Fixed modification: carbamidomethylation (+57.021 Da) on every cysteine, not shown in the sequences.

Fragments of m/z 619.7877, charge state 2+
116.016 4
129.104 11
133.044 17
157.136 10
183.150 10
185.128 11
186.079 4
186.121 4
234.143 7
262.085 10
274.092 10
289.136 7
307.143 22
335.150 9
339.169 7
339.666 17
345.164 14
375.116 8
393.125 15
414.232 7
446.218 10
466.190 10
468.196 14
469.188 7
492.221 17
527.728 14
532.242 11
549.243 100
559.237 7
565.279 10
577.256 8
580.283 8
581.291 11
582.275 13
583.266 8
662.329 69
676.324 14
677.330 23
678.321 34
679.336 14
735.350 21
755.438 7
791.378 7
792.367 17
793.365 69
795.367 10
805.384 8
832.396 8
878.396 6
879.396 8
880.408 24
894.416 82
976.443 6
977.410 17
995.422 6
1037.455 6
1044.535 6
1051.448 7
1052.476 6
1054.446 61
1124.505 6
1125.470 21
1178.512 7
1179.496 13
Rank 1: LACTMLGGQCK
Est. probability: 0.99
Modified residues: only the fixed ones
Precursor error: -0.7 ppm
Intensity explained: 53%
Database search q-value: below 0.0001
Order not fixed by the main ion series: G8-Q9, C10-K11
Ion assignments:
549.243  y5
894.416  y8
662.329  y6
793.365  y7
1054.446  y9
307.143  y2
1125.470  y10
492.221  y4
133.044  imm C(cam)
393.125  int. CTM
527.728  y9^2+
345.164  b3
185.128  b2
157.136  a2
262.085  int. CT
375.116  int. CTM-H2O
559.237  b5-H2O

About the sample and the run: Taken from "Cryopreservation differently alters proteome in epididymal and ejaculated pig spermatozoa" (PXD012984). Species of origin: Sus scrofa domesticus. Sample details: material: spermatozoa. Protease for the digest: trypsin. The mass spectrometer was TripleTOF 5600.